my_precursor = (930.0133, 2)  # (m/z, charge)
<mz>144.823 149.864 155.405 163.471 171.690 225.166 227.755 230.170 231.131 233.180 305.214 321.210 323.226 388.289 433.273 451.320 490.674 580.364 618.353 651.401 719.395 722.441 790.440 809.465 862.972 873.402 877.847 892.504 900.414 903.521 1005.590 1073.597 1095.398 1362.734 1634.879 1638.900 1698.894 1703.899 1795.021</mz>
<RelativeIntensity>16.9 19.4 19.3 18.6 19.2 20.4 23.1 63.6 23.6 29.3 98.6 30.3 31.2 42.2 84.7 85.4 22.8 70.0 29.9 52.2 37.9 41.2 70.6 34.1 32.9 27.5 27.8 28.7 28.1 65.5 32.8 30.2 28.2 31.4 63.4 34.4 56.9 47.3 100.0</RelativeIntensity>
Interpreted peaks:
cleaved tag 305.214
b1 433.273
y1 451.320
y2 580.364
b4 618.353
y3 651.401
b5 719.395
y4 722.441
b6 790.440
y5 809.465
y6-CH4SO 892.504
b7 903.521
y7-CH4SO 1005.590
b9-CH4SO 1073.597
Putative peptide: (+304.21)-QGGATALM(+15.99)SAAEK(+304.21)
Probability correct: 0.99
Mods: a TMTpro tag on the N-terminus, oxidation on M8 and a TMTpro tag on K13 | Calculated monoisotopic mass: 1858.0115 Da | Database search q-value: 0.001 | Source protein: 2-5A-dependent ribonuclease (Rnasel, Q05921) | Protein positions: 166-178 | Observed mass: 1858.012 Da

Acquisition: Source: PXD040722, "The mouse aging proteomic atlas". Taxonomy: Mus musculus. Experimental condition: strain: C57BL/6J; genotype: wild type; mixed in run: ages 6, 15, 24 and 30 months. Enzyme used for proteolysis: trypsin. Mass spectrometer used: Orbitrap Fusion Lumos.